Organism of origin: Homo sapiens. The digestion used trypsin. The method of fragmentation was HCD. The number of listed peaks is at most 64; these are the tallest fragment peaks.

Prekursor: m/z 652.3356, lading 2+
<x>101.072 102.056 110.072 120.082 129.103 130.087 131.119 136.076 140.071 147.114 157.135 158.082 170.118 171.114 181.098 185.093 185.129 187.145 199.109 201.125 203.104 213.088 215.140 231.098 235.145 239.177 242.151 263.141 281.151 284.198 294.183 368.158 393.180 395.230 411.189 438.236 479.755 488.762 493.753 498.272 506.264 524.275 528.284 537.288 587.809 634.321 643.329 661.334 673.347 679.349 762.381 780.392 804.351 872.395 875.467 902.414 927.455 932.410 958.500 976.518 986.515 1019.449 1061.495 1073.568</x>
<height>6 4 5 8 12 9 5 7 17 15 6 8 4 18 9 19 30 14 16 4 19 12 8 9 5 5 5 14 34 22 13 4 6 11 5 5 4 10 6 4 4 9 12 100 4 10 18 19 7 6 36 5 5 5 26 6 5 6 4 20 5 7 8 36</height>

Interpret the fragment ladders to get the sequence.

Precursor m/z = 652.3356, charge = 2+, neutral mass = 1302.657 Da.

y series from the C-terminal end, starting value H2O + H+ (19.018):
y1 147.114: +128.096 = K
y2 294.183: +147.069 = F
y3 395.230: +101.047 = T
y4 524.275: +129.045 = E
y5 661.334: +137.059 = H
y6 762.381: +101.047 = T
y7 875.467: +113.086 = L/I
y8 976.518: +101.051 = T
y9 1073.568: +97.050 = P
Gap between the last y ion and the whole peptide (MH+): 230.10 = a mass that would fit E + T, or M + V

The b series is read from the N-terminus and starts from a proton (1.007):
b2 231.098: +230.091 = a mass that would fit E + T, or M + V
b? 643.329: +412.231 = an unread stretch
b? 780.392: +137.063 = H

Partial sequence: <gap 230.091>PTLTHETFK. Read L as L or I.

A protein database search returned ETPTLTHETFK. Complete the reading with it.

ET weighs 230.090, for the gap of 230.091.
Peptide mass: 1302.646 Da (calculated).

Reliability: firm
Peak labels: y1+ at 147.114; y2+ at 294.183; y3+ at 395.230; y4+ at 524.275; y5+ at 661.334; y6+ at 762.381; y7+ at 875.467; y7++ at 438.236; y8+ at 976.518; y8++ at 488.762; y9+ at 1073.568; y9++ at 537.288; y10++ at 587.809; b2+ at 231.098; b6+ at 643.329; b7+ at 780.392; y1-H2O+ at 129.103; y1-NH3+ at 130.087; y4-H2O+ at 506.264; y8-H2O+ at 958.500; y8-H2O++ at 479.755; y9-H2O++ at 528.284; b2-H2O+ at 213.088; b4-H2O+ at 411.189; a1+ at 102.056; a2+ at 203.104; internal TP-CO at 171.114; internal TP-H2O at 181.098; internal TL-CO at 187.145; internal TP at 199.109; internal TL at 215.140; internal THE at 368.158; internal PTLTHE at 679.349; H immonium at 110.072; F immonium at 120.082